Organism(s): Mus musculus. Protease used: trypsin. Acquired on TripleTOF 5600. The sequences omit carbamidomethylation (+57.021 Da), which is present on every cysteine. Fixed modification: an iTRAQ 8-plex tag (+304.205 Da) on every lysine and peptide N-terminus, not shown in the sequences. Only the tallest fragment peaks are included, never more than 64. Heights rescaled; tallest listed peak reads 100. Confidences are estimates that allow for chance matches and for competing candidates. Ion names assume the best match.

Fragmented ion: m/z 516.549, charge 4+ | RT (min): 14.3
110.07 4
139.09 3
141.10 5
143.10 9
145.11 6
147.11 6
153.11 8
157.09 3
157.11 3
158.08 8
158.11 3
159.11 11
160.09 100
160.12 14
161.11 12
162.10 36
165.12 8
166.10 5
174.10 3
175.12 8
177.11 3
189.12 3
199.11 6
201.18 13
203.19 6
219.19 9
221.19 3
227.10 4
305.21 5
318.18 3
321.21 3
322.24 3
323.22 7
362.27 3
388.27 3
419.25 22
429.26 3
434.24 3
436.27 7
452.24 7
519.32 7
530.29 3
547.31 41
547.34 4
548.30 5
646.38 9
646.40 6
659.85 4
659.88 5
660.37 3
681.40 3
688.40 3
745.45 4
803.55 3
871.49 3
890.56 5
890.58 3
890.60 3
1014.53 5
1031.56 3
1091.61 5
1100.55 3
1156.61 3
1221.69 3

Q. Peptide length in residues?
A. 13 amino acid residues.

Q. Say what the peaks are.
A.
b2	547.31
b1	419.25
b3	646.38
y1	175.12
a2	519.32
y9++	659.88
b4	745.45
y5	890.58
b2-NH3	530.29
b8-NH3	1156.61
y8	1221.69
y1-H2O	157.11
y4	803.55

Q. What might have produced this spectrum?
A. {"NQVVPESDSPVKR": "almost certain"}

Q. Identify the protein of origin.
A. DNA ligase 1 (Lig1, P37913), residues 43 to 55.